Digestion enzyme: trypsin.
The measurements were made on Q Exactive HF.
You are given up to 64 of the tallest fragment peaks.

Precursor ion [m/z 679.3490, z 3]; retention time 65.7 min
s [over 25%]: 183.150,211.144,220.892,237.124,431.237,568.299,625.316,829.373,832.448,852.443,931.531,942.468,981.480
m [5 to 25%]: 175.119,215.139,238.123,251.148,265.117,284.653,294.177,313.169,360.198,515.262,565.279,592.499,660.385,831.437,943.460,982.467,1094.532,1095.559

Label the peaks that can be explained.
y1	175.119
a2	237.124
internal-LH	251.148
b2	265.117
y5^2	284.653
y3	360.198
y4	431.237
b4	515.262
y5	568.299
y6	625.316
y8	852.443
b8	942.468
y9	981.480

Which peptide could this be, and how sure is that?
TYLHNAEIIENIGHAANR
Estimated probability: 99%

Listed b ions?
b2, b4 and b8.

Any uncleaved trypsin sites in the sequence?
The peptide contains none.